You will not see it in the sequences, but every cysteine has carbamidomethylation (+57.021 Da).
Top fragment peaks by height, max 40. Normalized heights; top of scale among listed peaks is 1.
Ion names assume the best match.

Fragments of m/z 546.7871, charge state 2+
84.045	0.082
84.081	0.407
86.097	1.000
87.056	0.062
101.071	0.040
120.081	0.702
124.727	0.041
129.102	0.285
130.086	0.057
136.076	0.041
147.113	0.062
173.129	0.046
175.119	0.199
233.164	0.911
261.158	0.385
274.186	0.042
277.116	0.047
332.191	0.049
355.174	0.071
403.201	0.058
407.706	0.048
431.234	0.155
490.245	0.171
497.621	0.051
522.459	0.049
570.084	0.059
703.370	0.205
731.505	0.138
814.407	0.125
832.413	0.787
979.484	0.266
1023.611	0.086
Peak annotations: 147.113 y1 +K | 332.191 y3 +AN | 703.370 y5 +EK(gg) | 979.484 y7 +FE | 490.245 y7^2 | 261.158 b2 +LF | 832.413 b6 | 129.102 y1-H2O | 130.086 y1-NH3 | 814.407 b6-H2O | 407.706 b6-H2O^2 | 233.164 a2 | 277.116 internal FE | 84.045 Imm-E-H2O | 84.081 Imm-K-NH3 | 86.097 Imm-L/I | 87.056 Imm-N | 120.081 Imm-F
Top candidate: LFEEK(gg)ANK
Est. probability: 99%
Molecular formula: C48H77N13O16
Mass error: -1.3 ppm
Matched intensity: 84%
Backbone bonds with an ion: 6 of 7
Protein match: Arginine--tRNA ligase, cytoplasmic (Rars1, Q9D0I9)
Residues: 396-403
Measured neutral mass: 1091.560 Da
Order taken from the database: E4-K5

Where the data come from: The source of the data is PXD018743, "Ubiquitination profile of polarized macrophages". Material from Mus musculus was analysed. The sample: material: macrophages; treatment: lipopolysaccharide; extract: K-ε-GG ubiquitin remnant peptide enrichment. Enzymatic digestion was performed using trypsin. Run on Q Exactive, fragmented with HCD.